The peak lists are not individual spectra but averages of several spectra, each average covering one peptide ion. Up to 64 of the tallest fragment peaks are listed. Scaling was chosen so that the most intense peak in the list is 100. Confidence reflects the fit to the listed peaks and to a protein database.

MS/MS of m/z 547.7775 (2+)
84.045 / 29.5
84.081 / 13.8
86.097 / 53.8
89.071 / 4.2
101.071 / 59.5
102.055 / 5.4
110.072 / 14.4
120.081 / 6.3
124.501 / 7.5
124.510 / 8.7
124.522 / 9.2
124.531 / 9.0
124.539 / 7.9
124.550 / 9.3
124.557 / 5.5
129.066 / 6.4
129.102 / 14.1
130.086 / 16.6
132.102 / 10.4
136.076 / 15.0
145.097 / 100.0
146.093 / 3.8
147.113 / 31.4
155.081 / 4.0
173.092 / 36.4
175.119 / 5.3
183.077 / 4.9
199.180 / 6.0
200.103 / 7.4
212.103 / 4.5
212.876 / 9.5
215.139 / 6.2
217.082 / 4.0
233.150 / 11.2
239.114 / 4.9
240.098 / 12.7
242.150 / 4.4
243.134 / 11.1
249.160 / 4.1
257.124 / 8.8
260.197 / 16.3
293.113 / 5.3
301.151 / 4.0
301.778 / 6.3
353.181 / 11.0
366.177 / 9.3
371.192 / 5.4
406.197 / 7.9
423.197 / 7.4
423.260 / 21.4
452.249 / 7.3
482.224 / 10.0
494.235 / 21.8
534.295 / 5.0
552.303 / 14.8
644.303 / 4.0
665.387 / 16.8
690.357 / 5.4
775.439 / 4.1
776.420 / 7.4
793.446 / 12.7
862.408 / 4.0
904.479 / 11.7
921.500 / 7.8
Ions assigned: 132.102: y1 +L, 233.150: y2 +T, 366.177: b3 +DIH, 423.197: b4 +G, 494.235: b5 +A, 690.357: b7 +PV, 862.408: b9 +GD, 215.139: y2-H2O, 86.097: Imm-L/I, 110.072: Imm-H
Ranking:
1. DIHGAPVGDTL (0.99)
Modifications: none; Elemental formula: C47H75N13O17; Monoisotopic mass: 1093.5404 Da; Explained intensity: 18%; Bond coverage: 6 of 10; Protein: Elongation factor 4 (lepA, P60785); Species: Escherichia coli; Order taken from the database: D1-H3, P6-V7, G8-D9

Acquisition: The sample under study is from Escherichia coli. Fragmentation = HCD.